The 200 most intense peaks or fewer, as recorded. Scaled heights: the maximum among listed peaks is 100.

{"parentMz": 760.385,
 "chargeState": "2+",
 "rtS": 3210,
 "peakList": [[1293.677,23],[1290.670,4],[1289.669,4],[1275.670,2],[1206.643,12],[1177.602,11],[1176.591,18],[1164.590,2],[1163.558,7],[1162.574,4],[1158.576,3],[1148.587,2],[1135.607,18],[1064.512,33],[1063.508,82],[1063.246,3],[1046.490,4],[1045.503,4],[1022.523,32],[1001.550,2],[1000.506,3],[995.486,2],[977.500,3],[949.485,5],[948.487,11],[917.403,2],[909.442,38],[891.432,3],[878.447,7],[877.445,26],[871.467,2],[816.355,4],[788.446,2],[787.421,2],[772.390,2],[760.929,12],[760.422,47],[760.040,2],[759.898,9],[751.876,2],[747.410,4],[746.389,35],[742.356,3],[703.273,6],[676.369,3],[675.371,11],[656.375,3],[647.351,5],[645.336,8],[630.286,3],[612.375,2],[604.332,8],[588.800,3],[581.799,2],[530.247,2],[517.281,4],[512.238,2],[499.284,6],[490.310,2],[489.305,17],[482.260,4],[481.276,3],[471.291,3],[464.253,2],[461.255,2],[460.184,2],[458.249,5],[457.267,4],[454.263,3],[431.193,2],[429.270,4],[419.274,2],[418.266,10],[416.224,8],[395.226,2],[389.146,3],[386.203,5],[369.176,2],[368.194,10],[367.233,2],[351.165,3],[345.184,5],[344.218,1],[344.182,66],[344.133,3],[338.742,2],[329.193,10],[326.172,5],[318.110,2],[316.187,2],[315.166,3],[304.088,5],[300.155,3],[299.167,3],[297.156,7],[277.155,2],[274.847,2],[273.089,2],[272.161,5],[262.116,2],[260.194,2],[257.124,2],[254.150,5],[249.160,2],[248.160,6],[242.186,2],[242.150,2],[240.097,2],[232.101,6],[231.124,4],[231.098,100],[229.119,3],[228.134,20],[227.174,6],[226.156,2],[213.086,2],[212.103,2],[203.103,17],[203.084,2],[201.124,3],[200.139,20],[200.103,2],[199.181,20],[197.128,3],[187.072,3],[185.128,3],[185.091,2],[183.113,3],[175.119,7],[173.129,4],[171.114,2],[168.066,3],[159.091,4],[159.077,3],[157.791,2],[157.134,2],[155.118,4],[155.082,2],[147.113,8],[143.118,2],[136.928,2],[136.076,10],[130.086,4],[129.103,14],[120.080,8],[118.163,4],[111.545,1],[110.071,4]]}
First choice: TELIDAMAADAGITK
Est. probability: 99%
Runners-up: none found
Share of listed intensity explained: 52%
Bonds covered: 11 of 14
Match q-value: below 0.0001
Precursor neutral mass: 1518.755 Da
What each peak is: y1-H2O at 129.103; y1-NH3 at 130.086; internal GI-CO at 143.118; y1 at 147.113; internal DA-CO at 159.077; internal GI at 171.114; internal DA at 187.072; internal LI-CO at 199.181; internal ID-CO at 201.124; internal AM at 203.084; a2 at 203.103; b2-H2O at 213.086; internal LI at 227.174; internal ID at 229.119; b2 at 231.098; b2 13C at 232.101; internal AGI at 242.150; y2 at 248.160; internal GIT-H2O at 254.150; internal GIT at 272.161; internal IDA at 300.155; a3 at 316.187; internal DAM at 318.110; b3-H2O at 326.172; b3 at 344.182; y3-NH3 at 344.218; b3 13C at 345.184; internal DAMA at 389.146; y4 at 418.266; a4 at 429.270; internal IDAM at 431.193; b4 at 457.267; y5-H2O at 471.291; y5 at 489.305; y5 13C at 490.310; y12++ at 588.800; y6 at 604.332; y13++ at 645.336; y7 at 675.371; y7 13C at 676.369; precursor-NH3++ at 751.876; y9 at 877.445; y9 13C at 878.447; y10 at 948.487; y10 13C at 949.485; y11-H2O at 1045.503; y11-NH3 at 1046.490; y11 at 1063.508; y11 13C at 1064.512; y12-H2O at 1158.576; y12 at 1176.591; y12 13C at 1177.602; y13 at 1289.669; y13 13C at 1290.670
Likely interfering peptide: NLSALLYTQTSPGR, charge 2, m/z 760.91; its peaks: y1 at 175.119; b2 at 228.134; b3 at 315.166; y3 at 329.193; b4 at 386.203; y4 at 416.224; b5 at 499.284; b6 at 612.375; y8 at 909.442; y9 at 1022.523; y10 at 1135.607; y11 at 1206.643; y12 at 1293.677

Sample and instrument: The biological source of the sample is Maribacter sp. MAR_2009_72. Cells pelleted, bead-beating lysis, short SDS-PAGE run, in-gel trypsin digestion, C18 desalting; EASY-nLC 1200 with self-packed C18 column, 85 min gradient, Q Exactive HF data-dependent top 15 acquisition, label-free quantification. Sample conditions: strain: MAR_2009_72 (DSM 29384); material: cells; medium: HaHa_100V with 0.3 g/L casamino acids; treatment: galactose; dose: 2 g/L; time: harvest at OD600 0.25. Proteins were proteolysed with trypsin. MS instrument: Q Exactive HF | fragmentation: HCD.